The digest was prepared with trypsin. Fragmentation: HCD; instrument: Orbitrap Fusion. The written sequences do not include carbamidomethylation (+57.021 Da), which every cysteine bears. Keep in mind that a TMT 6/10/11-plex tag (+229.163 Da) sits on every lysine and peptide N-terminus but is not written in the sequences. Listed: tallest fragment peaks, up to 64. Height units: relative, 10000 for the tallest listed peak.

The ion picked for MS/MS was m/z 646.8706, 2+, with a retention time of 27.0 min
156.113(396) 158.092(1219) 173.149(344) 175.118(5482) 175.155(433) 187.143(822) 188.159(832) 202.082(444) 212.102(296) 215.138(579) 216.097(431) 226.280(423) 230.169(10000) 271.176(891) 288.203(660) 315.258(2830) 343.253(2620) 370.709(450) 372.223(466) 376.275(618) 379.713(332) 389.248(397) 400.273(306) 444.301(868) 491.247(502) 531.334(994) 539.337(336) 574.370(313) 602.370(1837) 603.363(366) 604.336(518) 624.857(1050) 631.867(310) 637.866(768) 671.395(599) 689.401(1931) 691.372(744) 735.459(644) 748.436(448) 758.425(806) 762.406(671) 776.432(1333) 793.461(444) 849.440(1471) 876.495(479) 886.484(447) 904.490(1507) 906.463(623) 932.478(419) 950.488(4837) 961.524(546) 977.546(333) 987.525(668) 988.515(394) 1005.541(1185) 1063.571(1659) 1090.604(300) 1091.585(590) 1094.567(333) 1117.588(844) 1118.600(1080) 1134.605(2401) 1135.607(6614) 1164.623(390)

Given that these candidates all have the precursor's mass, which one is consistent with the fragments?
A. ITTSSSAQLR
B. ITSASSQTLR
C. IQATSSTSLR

It's B: ITSASSQTLR. Tally of matched b and y ions: 7 for A, 16 for B and 5 for C.

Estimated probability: 99%
Assigned peaks: 158.092 is y1-17, 175.118 is y1, 187.143 is internal TL-28, 215.138 is internal TL, 216.097 is internal SQ, 230.169 is cleaved tag, 271.176 is y2-17, 288.203 is y2, 315.258 is a1, 343.253 is b1, 372.223 is y3-17, 389.248 is y3, 444.301 is b2, 531.334 is b3, 602.370 is b4, 604.336 is y5, 637.866 is prec-18^2, 671.395 is b5-18, 689.401 is b5, 691.372 is y6, 748.436 is a6, 758.425 is b6-18, 762.406 is y7, 776.432 is b6, 849.440 is y8, 876.495 is a7, 886.484 is b7-18, 904.490 is b7, 932.478 is y9-18, 950.488 is y9, 977.546 is a8, 987.525 is b8-18, 988.515 is b8-17, 1005.541 is b8